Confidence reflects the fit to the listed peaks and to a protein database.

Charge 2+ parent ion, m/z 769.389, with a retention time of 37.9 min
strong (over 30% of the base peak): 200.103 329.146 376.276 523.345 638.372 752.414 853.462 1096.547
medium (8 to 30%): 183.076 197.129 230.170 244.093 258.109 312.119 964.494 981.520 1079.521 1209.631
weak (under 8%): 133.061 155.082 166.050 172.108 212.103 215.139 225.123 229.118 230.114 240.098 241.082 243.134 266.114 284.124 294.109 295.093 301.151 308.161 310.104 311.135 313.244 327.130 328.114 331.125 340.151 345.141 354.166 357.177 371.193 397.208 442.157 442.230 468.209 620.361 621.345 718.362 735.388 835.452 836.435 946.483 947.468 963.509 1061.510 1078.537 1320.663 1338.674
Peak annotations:
a2 172.108
b2-NH3 183.076
b2 200.103
internal QT-H2O 212.103
internal EI-CO 215.139
internal EI-H2O 225.123
internal ID 229.118
internal QT 230.114
tag ion 230.170
internal QE-H2O 240.098
internal EI 243.134
internal DQ 244.093
internal QE 258.109
a3 301.151
b3-H2O 311.135
b3-NH3 312.119
internal DQT-H2O 327.130
b3 329.146
internal TND 331.125
internal DQT 345.141
internal IDQ 357.177
internal QEI 371.193
y1 376.276
b4 442.230
y2 523.345
y3-H2O 620.361
y3-NH3 621.345
y3 638.372
y4-NH3 735.388
y4 752.414
y5-H2O 835.452
y5-NH3 836.435
y5 853.462
y6-H2O 963.509
y6-NH3 964.494
y6 981.520
y7-H2O 1078.537
y7-NH3 1079.521
y7 1096.547
y8 1209.631
y9-H2O 1320.663
y9 1338.674
Top hit: AQEIDQTNDFK(+229.16), near certain
Modifications: a TMT 6/10/11-plex tag on K11
Elemental formula: C63[13C]4H105N16[15N]O24
Calculated mass: 1536.7623 Da
Share of listed intensity explained: 90%
Organism: Mus musculus
Order not shown by the fragments: A1-Q2

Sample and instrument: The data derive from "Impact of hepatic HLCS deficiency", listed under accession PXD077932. Sample source (organism): Mus musculus. Conditions of this sample: run type: fraction series; material: liver; genotype: Hlcs floxed; time: 24 h fasted; tmt mix: eGFP-injected control and iCre-injected Hlcs liver knockout; fraction: 13. The digestion used trypsin. Acquisition: HCD on Orbitrap Fusion Lumos.